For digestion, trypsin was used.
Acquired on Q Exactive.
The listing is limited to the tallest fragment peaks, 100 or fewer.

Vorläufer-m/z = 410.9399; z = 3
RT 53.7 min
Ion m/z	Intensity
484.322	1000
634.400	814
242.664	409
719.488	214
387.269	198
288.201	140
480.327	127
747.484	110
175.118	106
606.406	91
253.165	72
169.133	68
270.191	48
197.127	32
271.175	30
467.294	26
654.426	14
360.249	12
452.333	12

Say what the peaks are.
internal-PV-CO = 169.133 | y1+ = 175.118 | internal-PV = 197.127 | y4++ = 242.664 | b2-NH3+ = 253.165 | b2+ = 270.191 | y2-NH3+ = 271.175 | y2+ = 288.201 | y3+ = 387.269 | a4+ = 452.333 | y4-NH3+ = 467.294 | b4+ = 480.327 | y4+ = 484.322 | a6+ = 606.406 | b6+ = 634.400 | y6+ = 654.426 | a7+ = 719.488 | b7+ = 747.484

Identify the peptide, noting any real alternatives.
IRPLPGLPVIR, probability 99%

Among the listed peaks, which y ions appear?
y1, y2, y3, y4 and y6.

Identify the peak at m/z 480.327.
The ion b4+ accounts for m/z 480.327: the first 4 residues (IRPL), charge 1+.